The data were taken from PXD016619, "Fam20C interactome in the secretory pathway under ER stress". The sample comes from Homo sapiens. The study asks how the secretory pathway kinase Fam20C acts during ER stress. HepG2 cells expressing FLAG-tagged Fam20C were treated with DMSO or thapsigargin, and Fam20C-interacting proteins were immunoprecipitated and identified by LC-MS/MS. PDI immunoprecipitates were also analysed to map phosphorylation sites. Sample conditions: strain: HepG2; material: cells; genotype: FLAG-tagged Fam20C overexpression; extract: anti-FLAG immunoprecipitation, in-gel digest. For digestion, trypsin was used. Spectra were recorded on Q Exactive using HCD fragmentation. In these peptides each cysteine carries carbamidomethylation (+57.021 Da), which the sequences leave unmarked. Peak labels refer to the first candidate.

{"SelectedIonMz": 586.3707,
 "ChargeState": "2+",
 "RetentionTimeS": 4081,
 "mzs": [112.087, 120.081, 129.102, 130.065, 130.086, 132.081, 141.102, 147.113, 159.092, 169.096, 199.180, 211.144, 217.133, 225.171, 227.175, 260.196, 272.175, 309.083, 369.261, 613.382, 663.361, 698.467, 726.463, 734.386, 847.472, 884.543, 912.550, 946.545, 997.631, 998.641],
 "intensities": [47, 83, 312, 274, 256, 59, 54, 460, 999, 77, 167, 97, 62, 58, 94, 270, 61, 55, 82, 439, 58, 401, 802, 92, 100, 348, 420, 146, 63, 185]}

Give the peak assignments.
147.113: y1 +K | 260.196: y2 +L | 369.261: b3 +RLV | 613.382: b5 +PF | 726.463: b6 +L | 912.550: b7 +W | 129.102: y1-H2O | 130.086: y1-NH3 | 698.467: a6 | 112.087: imm(R-NH3) | 120.081: imm(F) | 159.092: imm(W)

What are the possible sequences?
RLVPFLWLK (confidence 0.98)